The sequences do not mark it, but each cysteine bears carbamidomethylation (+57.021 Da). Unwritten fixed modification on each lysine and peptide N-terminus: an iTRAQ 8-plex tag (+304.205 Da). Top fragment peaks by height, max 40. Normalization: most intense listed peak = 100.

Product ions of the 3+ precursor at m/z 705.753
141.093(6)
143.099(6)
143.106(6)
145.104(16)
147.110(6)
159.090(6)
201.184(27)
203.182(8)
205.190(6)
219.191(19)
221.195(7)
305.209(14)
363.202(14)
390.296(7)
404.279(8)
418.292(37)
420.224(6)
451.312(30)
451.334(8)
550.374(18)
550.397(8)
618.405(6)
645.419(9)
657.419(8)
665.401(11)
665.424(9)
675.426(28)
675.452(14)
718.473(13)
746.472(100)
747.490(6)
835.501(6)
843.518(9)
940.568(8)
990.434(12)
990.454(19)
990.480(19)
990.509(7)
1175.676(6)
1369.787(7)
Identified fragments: 305.209 whole tag, 390.296 a1, 418.292 b1, 451.312 y1, 550.374 y2, 618.405 b3, 657.419 b4-H2O, 665.401 y3, 675.426 b4, 718.473 a5, 746.472 b5, 835.501 y5, 843.518 b6, 940.568 b7, 1175.676 y9, 1369.787 y11
Ranked matches:
  LLSGAPPPAATGLDVK (very high)
Modifications: only the fixed ones; Chemical formula: C82[13C]14H163N23[15N]2O27; Bond coverage: 10 of 15; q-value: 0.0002

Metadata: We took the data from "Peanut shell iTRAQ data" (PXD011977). Species of origin: Arachis hypogaea. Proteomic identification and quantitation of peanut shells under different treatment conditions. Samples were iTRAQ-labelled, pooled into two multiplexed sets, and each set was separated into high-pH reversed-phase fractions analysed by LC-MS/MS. Recorded for this sample: run type: fraction series; material: shell; extract: high-pH reversed-phase peptide fraction; itraq channels: mixed treatment conditions. The protein sample was treated with trypsin for digestion. Spectra from TripleTOF 5600.